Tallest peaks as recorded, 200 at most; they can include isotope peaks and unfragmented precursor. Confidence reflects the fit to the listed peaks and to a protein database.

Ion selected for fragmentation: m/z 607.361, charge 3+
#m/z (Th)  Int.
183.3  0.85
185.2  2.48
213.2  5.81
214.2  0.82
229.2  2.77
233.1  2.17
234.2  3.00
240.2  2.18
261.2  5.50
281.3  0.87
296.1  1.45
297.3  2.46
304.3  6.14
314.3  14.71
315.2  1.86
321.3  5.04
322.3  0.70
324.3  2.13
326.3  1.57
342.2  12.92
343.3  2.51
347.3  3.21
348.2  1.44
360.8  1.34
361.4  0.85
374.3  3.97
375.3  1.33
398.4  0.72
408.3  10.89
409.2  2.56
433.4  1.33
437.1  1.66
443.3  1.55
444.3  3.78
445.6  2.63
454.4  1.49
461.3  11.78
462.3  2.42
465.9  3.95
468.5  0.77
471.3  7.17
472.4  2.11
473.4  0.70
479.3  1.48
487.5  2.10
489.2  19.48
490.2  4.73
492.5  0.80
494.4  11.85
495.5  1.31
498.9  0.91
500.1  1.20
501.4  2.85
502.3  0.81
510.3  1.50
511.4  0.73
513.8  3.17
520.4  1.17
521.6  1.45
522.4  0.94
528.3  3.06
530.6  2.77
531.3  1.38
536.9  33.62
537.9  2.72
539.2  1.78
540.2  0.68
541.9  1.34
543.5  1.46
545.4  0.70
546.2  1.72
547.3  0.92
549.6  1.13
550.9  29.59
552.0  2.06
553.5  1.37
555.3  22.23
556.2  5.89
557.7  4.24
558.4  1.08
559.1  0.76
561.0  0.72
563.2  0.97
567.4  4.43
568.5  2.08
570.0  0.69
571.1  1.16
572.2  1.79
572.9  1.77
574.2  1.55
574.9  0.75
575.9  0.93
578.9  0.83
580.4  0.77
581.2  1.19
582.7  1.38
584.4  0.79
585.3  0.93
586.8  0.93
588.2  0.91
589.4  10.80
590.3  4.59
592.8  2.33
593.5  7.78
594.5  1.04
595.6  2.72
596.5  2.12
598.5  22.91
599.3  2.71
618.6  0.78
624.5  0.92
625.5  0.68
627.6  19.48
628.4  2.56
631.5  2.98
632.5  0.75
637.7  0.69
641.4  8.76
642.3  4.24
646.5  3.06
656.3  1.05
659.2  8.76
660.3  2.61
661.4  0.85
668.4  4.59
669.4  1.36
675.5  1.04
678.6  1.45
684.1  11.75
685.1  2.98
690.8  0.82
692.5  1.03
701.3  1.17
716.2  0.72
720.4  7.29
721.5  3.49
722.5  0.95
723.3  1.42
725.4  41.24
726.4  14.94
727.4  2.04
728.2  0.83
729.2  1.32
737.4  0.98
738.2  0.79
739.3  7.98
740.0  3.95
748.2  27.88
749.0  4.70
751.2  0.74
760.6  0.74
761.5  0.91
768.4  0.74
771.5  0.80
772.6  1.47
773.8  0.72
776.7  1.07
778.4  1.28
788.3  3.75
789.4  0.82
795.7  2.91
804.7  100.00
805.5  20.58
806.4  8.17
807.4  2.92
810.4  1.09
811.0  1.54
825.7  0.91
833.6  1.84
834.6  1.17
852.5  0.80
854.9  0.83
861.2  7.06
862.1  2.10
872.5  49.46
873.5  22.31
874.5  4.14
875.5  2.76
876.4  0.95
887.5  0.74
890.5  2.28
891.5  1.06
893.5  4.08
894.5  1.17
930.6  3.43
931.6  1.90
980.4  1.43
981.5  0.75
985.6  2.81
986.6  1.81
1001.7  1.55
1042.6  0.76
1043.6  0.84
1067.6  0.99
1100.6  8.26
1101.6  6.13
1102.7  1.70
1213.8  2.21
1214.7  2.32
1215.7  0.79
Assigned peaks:
234.2  y_2
347.3  y_3
720.4  y_6
930.6  y_8
465.9  y_8^2+
627.6  y_11^2+
684.1  y_12^2+
748.2  y_13^2+
804.7  y_14^2+
536.9  y_14^3+
861.2  y_15^2+
213.2  b_2
567.4  b_5
890.5  b_8
494.4  b_9^2+
1100.6  b_10
550.9  b_10^2+
1213.8  b_11
589.4  y_5-H2O
872.5  b_8-H2O
185.2  a_2
598.5  b_11-H2O^2+ or y_10^2+
568.5  b_5 M+1
721.5  y_6 M+1
873.5  b_8-H2O M+1
891.5  b_8 M+1
931.6  y_8 M+1
1101.6  b_10 M+1
Candidate: VLIQLGHEPLIPYLSK
Conf.: 0.99
Could also be: none found
PTMs: none; Monoisotopic mass: 1819.0608 Da; Backbone bonds with an ion: 11 of 15; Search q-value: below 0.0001

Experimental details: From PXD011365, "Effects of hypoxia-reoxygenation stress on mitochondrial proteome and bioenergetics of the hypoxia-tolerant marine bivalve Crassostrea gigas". Sample origin: Magallana gigas. Experimental condition: material: gill mitochondria; extract: phosphoprotein-enriched mitochondrial proteins. Protease: trypsin. Fragment masses are of low resolution, good to about 0.5 m/z.